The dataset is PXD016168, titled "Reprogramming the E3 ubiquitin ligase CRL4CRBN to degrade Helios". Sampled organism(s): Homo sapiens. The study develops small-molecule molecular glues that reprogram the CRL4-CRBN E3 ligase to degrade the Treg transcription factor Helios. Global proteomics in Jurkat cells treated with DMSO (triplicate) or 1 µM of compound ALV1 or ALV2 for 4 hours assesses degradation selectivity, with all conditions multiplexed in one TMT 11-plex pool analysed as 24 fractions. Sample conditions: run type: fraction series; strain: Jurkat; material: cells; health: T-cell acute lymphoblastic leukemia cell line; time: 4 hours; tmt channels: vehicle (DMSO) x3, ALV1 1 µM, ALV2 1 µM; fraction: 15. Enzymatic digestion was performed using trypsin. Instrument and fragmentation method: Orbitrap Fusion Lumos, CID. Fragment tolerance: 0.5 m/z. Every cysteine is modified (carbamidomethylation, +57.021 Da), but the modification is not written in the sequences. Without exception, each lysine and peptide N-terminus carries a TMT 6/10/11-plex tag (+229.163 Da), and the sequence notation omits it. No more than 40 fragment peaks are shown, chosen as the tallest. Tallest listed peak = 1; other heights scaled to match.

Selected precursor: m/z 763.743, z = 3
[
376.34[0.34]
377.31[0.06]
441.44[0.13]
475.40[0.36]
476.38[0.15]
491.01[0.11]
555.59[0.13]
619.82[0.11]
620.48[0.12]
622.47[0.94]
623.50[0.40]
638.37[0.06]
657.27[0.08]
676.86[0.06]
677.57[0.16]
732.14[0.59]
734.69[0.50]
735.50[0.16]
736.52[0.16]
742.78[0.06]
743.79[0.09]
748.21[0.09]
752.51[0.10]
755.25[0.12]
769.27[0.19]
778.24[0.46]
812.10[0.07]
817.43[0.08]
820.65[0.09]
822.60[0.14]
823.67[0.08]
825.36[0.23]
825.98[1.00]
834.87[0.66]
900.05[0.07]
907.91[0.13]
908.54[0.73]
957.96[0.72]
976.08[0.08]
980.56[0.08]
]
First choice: SHIANEVEENDSIFVK (high)
Formula: C95[13C]8H163N23[15N]2O33 | Calculated mass: 2288.2054 Da | Explained intensity: 60% | Protein match: Fanconi anemia group D2 protein (FANCD2, Q9BXW9) | Protein positions: 35-50 | Protein's organism: Homo sapiens | Precursor neutral mass: 2288.207 Da
Annotated peaks: 376.34 [y_1] | 377.31 [y_1 isotope] | 441.44 [b_6 2+] | 475.40 [y_2] | 476.38 [y_2 isotope] | 491.01 [b_7 2+] | 555.59 [b_8 2+] | 619.82 [b_9 2+] | 622.47 [y_3] | 623.50 [y_3 isotope] | 638.37 [b_4] | 676.86 [b_10 2+] | 734.69 [b_11 2+] | 735.50 [y_4] | 752.51 [b_5] | 778.24 [b_12 2+] | 817.43 [y_12-H2O 2+] | 822.60 [y_5] | 823.67 [y_5 isotope] | 834.87 [b_13 2+] | 907.91 [b_14 2+] | 957.96 [b_15 2+] | 980.56 [b_7]